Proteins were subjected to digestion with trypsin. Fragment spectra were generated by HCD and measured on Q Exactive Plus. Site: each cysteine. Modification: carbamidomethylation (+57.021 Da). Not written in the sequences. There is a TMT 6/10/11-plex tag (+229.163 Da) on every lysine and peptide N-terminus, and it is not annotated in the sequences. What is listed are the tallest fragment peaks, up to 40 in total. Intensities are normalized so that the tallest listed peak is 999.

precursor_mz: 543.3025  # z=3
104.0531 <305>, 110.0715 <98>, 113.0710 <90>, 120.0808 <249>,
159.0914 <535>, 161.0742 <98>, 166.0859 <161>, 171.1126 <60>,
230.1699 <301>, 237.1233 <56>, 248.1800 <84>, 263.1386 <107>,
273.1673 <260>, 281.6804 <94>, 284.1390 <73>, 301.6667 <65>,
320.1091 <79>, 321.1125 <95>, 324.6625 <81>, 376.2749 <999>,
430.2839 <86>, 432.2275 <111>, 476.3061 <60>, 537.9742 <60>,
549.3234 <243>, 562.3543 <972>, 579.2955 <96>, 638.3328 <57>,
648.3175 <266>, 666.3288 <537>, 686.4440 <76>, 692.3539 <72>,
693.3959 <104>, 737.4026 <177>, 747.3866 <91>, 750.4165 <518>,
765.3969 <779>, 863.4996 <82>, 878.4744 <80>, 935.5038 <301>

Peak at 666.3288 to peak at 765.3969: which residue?
A difference of 99.0681 is observed; it matches valine (V), residue mass 99.0684.

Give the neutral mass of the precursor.
(m/z − 1.00728) × 3 = 1626.886 Da.

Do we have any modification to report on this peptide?
Nope.

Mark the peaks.
Imm-M 104.0531; Imm-F 120.0808; Imm-W 159.0914; internal-IG 171.1126; tag ion 230.1699; y2-NH3++ 273.1673; y2++ 281.6804; y1+ 376.2749; b2+ 432.2275; y2+ 562.3543; b3+ 579.2955; a4+ 638.3328; b4-H2O+ 648.3175; b4+ 666.3288; y3+ 693.3959; a5+ 737.4026; b5-H2O+ 747.3866; y4+ 750.4165; b5+ 765.3969; y5+ 863.4996; b6+ 878.4744; b7+ 935.5038

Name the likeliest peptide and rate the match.
SDFSVIGMWK
Probability: 99%

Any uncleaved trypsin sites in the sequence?
The peptide contains none.

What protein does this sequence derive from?
Dissimilatory-type sulfite reductase subunit alpha (dsrA, A0A6P1ZMT0), residues 232 to 241.